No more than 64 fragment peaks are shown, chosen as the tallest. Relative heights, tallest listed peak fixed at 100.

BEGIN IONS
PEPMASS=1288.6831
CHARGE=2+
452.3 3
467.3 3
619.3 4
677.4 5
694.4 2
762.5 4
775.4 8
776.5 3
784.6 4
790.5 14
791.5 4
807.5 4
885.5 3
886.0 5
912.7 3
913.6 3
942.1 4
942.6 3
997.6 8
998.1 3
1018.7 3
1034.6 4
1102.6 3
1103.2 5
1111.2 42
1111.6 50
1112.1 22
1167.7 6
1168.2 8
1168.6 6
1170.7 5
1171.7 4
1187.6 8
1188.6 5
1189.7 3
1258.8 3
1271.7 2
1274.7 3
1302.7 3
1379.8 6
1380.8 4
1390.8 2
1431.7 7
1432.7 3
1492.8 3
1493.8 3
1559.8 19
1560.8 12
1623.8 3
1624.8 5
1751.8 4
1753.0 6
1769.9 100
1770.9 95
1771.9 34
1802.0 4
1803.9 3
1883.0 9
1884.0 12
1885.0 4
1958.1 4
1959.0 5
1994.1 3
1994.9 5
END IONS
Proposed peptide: GNALPIQLPIGAEDQFHGVIDLMK
Conf.: high
Monoisotopic mass: 2575.3468 Da; Explained intensity: 65%; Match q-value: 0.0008; Measured neutral mass: 2575.352 Da
Peaks accounted for: y5+ = 619.3, b7-NH3+ = 677.4, b7+ = 694.4, y7+ = 775.4, y7+ iso1 = 776.5, b8-NH3+ = 790.5, b8-NH3+ iso1 = 791.5, b8+ = 807.5, y16++ = 885.5, y17++ = 942.1, y20++ = 1111.2, y21++ = 1167.7, y10-NH3+ = 1170.7, y10-NH3+ iso1 = 1171.7, y10+ = 1187.6, y10+ iso1 = 1188.6, b13+ = 1274.7, y11+ = 1302.7, y12+ = 1431.7, y12+ iso1 = 1432.7, y14+ = 1559.8, y14+ iso1 = 1560.8, y16-H2O+ = 1751.8, y16-NH3+ = 1753.0, y16+ = 1769.9, y16+ iso1 = 1770.9, b17+ = 1802.0, y17+ = 1883.0, y17+ iso1 = 1884.0, b19+ = 1958.1, b19+ iso1 = 1959.0, y18-NH3+ = 1994.1

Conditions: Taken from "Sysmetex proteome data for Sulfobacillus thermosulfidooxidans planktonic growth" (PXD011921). Sample conditions: organism: Sulfobacillus thermosulfidooxidans; strain: DSM 9293; genome: GCF_900176145.1; material: planktonic cells. Protein digestion was performed with trypsin. The mass spectrometer used for acquisition was LTQ Orbitrap Elite. Fragments were measured at unit resolution, so match them within 0.5 m/z.